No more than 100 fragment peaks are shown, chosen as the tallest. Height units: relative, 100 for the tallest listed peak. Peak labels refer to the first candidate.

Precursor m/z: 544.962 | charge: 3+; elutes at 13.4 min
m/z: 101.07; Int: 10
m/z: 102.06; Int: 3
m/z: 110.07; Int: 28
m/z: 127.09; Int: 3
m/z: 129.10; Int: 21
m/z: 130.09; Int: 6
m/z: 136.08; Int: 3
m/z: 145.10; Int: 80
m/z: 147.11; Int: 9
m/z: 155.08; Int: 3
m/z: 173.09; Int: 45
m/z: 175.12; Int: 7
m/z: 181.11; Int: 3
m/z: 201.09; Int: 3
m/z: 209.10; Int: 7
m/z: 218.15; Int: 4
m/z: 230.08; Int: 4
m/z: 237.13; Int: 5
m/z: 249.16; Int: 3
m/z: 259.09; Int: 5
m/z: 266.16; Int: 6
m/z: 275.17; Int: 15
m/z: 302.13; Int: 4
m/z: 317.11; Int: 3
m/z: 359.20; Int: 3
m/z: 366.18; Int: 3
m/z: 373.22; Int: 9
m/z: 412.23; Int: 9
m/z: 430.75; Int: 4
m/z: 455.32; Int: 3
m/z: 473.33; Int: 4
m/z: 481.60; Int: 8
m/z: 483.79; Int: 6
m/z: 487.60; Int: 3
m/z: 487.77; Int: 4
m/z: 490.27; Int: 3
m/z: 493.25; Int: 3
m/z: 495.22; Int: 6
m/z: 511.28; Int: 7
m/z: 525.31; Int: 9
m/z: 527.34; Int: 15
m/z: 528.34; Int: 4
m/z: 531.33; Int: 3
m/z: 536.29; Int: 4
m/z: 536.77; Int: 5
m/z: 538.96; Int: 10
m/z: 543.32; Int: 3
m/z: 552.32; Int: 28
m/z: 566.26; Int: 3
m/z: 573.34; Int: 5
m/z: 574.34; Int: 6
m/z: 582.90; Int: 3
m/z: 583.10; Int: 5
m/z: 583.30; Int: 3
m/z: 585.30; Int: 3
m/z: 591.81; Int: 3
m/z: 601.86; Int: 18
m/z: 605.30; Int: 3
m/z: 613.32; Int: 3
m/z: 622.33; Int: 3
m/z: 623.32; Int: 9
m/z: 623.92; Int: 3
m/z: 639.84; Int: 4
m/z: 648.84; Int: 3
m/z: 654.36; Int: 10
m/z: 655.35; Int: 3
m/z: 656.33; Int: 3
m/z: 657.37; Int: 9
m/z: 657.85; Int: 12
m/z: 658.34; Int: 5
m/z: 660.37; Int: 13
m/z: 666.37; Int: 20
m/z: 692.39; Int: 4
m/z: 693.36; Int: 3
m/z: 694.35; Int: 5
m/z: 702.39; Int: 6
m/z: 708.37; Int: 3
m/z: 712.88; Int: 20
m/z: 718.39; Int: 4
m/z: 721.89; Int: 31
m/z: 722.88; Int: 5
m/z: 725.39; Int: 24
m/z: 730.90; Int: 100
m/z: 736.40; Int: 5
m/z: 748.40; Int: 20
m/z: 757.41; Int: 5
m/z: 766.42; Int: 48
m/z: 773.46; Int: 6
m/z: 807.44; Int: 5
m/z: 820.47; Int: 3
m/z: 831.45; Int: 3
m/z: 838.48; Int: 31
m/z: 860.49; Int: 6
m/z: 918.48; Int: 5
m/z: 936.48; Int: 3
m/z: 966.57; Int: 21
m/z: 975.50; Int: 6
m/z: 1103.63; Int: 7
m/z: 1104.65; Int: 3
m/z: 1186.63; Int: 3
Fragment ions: y1+ at 147.11, y2+ at 218.15, y3+ at 275.17, y4+ at 412.23, y5+ at 525.31, y6+ at 654.36, y7+ at 725.39, y8+ at 838.48, y9+ at 966.57, y9++ at 483.79, y10+ at 1103.63, y10++ at 552.32, y11++ at 601.86, y12++ at 666.37, y13++ at 730.90, y13+++ at 487.60, y14++ at 766.42, y14+++ at 511.28, b2+ at 173.09, b3+ at 302.13, b9++ at 490.27, b13++ at 708.37, y1-H2O+ at 129.10, y1-NH3+ at 130.09, y8-H2O+ at 820.47, y10-H2O++ at 543.32, y12-H2O++ at 657.37, y13-H2O++ at 721.89, y14-H2O++ at 757.41, b2-H2O+ at 155.08, a2+ at 145.10, precursor-H2O+++ at 538.96, internal AE at 201.09, internal VH at 237.13, internal EE at 259.09, internal HK at 266.16, internal EVH at 366.18, internal EEVH at 495.22, E immonium at 102.06, H immonium at 110.07
Sequence: TAEEVHKLAELHGAK, probability 99%
Modifications: none | Elemental formula: C71H117N21O23 | Share of listed intensity explained: 67% | Cleavages seen: 14 of 14 | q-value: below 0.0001 | From protein: Phospho-N-acetylmuramoyl-pentapeptide-transferase (mraY, B2UPL5) | Observed mass: 1631.864 Da | Order not shown by the fragments: none

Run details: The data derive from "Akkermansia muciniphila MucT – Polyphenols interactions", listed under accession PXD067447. organism=Akkermansia muciniphila ATCC BAA-835. Recorded for this sample: strain: MucT (ATCC BAA-835); material: cells; medium: basal medium; treatment: vehicle control; time: 12 h. Proteolytic enzyme: trypsin. Recorded with HCD fragmentation (instrument: Orbitrap Exploris 480).